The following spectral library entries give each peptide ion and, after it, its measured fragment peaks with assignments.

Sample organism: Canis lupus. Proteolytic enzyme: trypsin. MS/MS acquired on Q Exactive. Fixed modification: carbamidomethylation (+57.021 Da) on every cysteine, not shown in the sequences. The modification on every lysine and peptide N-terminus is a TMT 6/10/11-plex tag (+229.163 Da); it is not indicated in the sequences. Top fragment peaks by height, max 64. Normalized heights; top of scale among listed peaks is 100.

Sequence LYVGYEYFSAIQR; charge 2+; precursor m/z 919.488
[101.071,5] [immonium Q];
[110.071,14];
[115.087,8];
[120.081,16] [immonium F];
[133.043,5];
[136.076,40] [immonium Y];
[138.055,4];
[158.092,4] [y1-NH3];
[159.092,6];
[167.082,4];
[175.119,30] [y1];
[175.156,5];
[186.153,4];
[188.160,6];
[212.103,8];
[226.119,12];
[230.170,100] [whole tag];
[248.181,6];
[286.151,9] [y2-NH3];
[295.141,6];
[303.178,4] [y2];
[315.260,31] [a1];
[343.255,53] [b1];
[376.276,20];
[386.149,6];
[390.292,9];
[433.298,5];
[442.320,4];
[453.276,6];
[456.340,7];
[477.326,4];
[478.325,8] [a2];
[503.376,7];
[506.318,29] [b2];
[513.361,6];
[557.386,13];
[577.393,4] [a3];
[584.327,4];
[584.397,5];
[593.330,7];
[605.385,14] [b3];
[616.464,5];
[662.408,9] [b4];
[666.453,5];
[694.446,15];
[708.354,5];
[711.371,5];
[747.502,7];
[825.475,6] [b5];
[884.463,8] [y7];
[954.515,16] [b6];
[1013.507,4] [y8];
[1043.473,22];
[1117.584,7] [b7];
[1130.534,6];
[1142.535,8];
[1155.730,7];
[1233.591,19] [y10];
[1332.658,12] [y11];
[1495.722,14] [y12];
[1608.818,4];
[1679.838,5];
[1680.846,14];
[1681.847,16]
Probability correct: 0.99

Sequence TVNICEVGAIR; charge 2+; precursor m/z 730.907
[102.055,10] [immonium E];
[110.071,14];
[112.087,7] [immonium R-NH3];
[115.086,5];
[116.070,5];
[120.081,12];
[133.043,9] [immonium C(cam)];
[136.076,8];
[158.092,7] [y1-NH3];
[173.150,7];
[175.119,52] [y1];
[175.156,9];
[186.153,5];
[188.160,8];
[230.170,100] [whole tag];
[248.181,9];
[271.176,8] [y2-NH3];
[303.223,10] [a1];
[315.259,15];
[331.218,21] [b1];
[343.254,30];
[363.721,5];
[376.276,13];
[430.286,12] [b2];
[442.322,14];
[443.325,23];
[473.328,28];
[512.348,7];
[515.330,12] [y5];
[529.356,16];
[530.357,36];
[544.328,16] [b3];
[586.381,6];
[587.378,14];
[588.805,10];
[602.406,6];
[603.410,21];
[612.392,11];
[613.394,57];
[629.421,5] [a4];
[630.402,18];
[631.405,89];
[657.414,12] [b4];
[658.447,6];
[695.852,9];
[702.479,23];
[708.897,5];
[712.463,27];
[721.900,7] [prec-H2O(2+)];
[722.397,10] [prec-NH3(2+)];
[804.405,10] [y7];
[817.442,7] [b5];
[874.186,5];
[874.433,5];
[917.469,7];
[946.486,14] [b6];
[1031.527,11] [y9];
[1102.576,7] [b8];
[1130.597,12] [y10];
[1173.609,7] [b9];
[1231.647,7];
[1302.689,7];
[1303.684,19];
[1304.685,23]
Probability correct: 0.99

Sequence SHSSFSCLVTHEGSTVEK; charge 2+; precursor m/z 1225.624
[110.071,18] [immonium H];
[157.133,6];
[173.149,8];
[175.156,11];
[188.159,7];
[229.167,4];
[230.170,100] [whole tag];
[239.113,5] [internal TH];
[289.207,9] [a1];
[317.202,26] [b1];
[376.275,51] [y1];
[426.266,14] [a2];
[436.250,5] [b2-H2O];
[454.261,28] [b2];
[505.318,31] [y2];
[513.297,6] [a3];
[541.292,23] [b3];
[600.328,5] [a4];
[604.387,14] [y3];
[610.315,6] [b4-H2O];
[628.324,18] [b4];
[705.434,12] [y4];
[747.399,12] [a5];
[775.394,15] [b5];
[792.469,8] [y5];
[844.414,6] [b6-H2O];
[849.487,42] [y6];
[862.425,10] [b6];
[931.448,7];
[960.514,6] [y7-H2O];
[978.532,27] [y7];
[994.459,9] [a7];
[998.990,4] [y16(2+)];
[1004.447,4] [b7-H2O];
[1022.457,18] [b7];
[1037.995,4] [b17(2+)];
[1044.530,5];
[1067.524,7] [y17(2+)];
[1107.548,11] [a8];
[1115.591,28] [y8];
[1117.579,4];
[1135.541,26] [b8];
[1147.563,8];
[1203.615,5];
[1204.600,4];
[1206.616,5] [a9];
[1207.619,8];
[1208.103,6];
[1210.611,4];
[1216.630,66] [y9];
[1217.112,35] [prec-NH3(2+)];
[1218.078,7];
[1234.608,28] [b9];
[1315.709,11] [y10];
[1317.647,12] [b10-H2O];
[1335.654,11] [b10];
[1428.785,5] [y11];
[1472.713,8] [b11];
[1588.812,4] [y12];
[1601.762,10] [b12];
[1675.846,8] [y13];
[1909.936,4] [y15];
[2075.004,4];
[2294.110,7]
Probability correct: 0.99

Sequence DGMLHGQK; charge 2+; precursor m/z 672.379
[110.071,23] [immonium H];
[155.126,6];
[156.123,5];
[157.133,6];
[159.133,4];
[173.150,10];
[175.119,4];
[175.157,10];
[186.153,4];
[188.160,7];
[229.167,4];
[230.171,100] [whole tag];
[248.181,4];
[273.213,6];
[339.235,8];
[345.198,22] [b1];
[349.712,5] [y4(2+)];
[367.230,22];
[376.276,36] [y1];
[402.218,12] [b2];
[416.236,3];
[500.283,4] [y7(2+)];
[504.336,10] [y2];
[505.266,16] [a3];
[514.297,8];
[529.318,4];
[531.279,3];
[532.366,27];
[533.260,38] [b3];
[561.357,49] [y3];
[585.335,5];
[593.819,3];
[594.828,4];
[595.322,4];
[618.349,10] [a4];
[646.344,32] [b4];
[647.340,7];
[663.376,10] [prec-H2O(2+)];
[698.415,30] [y4];
[755.410,12] [a5];
[761.438,5];
[783.403,16] [b5];
[811.500,10] [y5];
[814.405,15];
[829.428,6];
[832.479,10];
[840.426,6] [b6];
[841.447,6];
[940.488,3] [a7];
[942.519,4];
[968.483,6] [b7];
[970.498,5];
[979.543,16];
[986.500,6];
[999.562,14] [y7];
[1114.586,6];
[1116.604,8];
[1168.603,5];
[1170.619,4];
[1171.615,7];
[1185.625,11];
[1186.628,29];
[1187.632,34];
[1188.636,42]
Probability correct: 0.99

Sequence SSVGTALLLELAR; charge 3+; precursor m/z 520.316
[101.071,39];
[102.055,4] [immonium E];
[115.086,7];
[120.081,10];
[136.075,5];
[143.081,5];
[149.045,4];
[157.134,4];
[158.092,5] [y1-NH3];
[167.055,8];
[170.117,4];
[172.107,3];
[175.119,19] [y1];
[199.180,9];
[200.103,26];
[215.139,4];
[227.175,6];
[229.131,7] [y2-NH3];
[230.114,10] [internal GTA];
[230.170,15] [whole tag];
[243.133,8];
[246.156,5] [y2];
[271.139,6];
[292.702,20];
[299.061,13];
[300.062,13];
[301.059,5];
[308.188,3];
[322.186,6];
[325.215,4];
[328.221,60];
[336.734,11];
[342.212,4] [y3-NH3];
[343.255,8];
[343.705,6];
[357.703,11];
[359.240,15] [y3];
[376.278,4];
[392.250,9];
[404.233,9] [b2];
[414.291,11];
[427.768,12];
[442.323,9];
[488.282,21] [y4];
[503.301,7] [b3];
[513.359,24];
[560.324,10] [b4];
[580.365,7];
[584.396,100];
[598.373,6];
[601.365,35] [y5];
[633.377,3] [a5];
[643.361,13] [b5-H2O];
[655.434,54];
[661.372,19] [b5];
[672.453,4];
[704.414,4] [a6];
[714.455,20] [y6];
[732.408,37] [b6];
[783.492,25];
[827.536,8] [y7];
[845.492,14] [b7];
[854.531,10];
[925.566,6]
Probability correct: 0.99